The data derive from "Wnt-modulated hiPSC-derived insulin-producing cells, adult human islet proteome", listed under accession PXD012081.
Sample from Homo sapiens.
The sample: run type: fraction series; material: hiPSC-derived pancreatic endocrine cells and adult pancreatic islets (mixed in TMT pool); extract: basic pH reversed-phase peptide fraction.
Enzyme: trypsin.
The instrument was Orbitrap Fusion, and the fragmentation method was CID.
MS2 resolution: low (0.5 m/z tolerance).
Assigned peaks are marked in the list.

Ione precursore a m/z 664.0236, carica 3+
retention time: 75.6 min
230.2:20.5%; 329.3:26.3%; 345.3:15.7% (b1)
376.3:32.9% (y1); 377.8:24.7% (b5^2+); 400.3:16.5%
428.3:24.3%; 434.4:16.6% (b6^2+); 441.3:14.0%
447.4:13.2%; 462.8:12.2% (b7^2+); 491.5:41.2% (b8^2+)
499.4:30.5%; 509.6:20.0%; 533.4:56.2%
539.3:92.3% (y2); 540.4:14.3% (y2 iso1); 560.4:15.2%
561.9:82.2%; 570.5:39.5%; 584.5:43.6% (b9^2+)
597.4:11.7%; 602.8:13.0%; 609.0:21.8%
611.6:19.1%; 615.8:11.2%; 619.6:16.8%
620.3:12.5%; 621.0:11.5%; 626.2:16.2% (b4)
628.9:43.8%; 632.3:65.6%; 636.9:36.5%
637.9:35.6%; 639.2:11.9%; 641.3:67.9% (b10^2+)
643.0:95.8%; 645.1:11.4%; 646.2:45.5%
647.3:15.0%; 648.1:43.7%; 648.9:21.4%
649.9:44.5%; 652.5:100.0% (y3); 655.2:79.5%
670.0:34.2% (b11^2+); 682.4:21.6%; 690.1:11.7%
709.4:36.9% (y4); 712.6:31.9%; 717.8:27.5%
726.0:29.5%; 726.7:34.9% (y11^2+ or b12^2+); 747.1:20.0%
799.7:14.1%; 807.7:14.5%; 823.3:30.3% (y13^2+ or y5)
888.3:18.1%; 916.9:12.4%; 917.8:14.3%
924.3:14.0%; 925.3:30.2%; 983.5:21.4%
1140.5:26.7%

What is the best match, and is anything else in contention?
[TMT6plex]-DGHSQLGGWNGIYK[TMT6plex] (prob. 99%)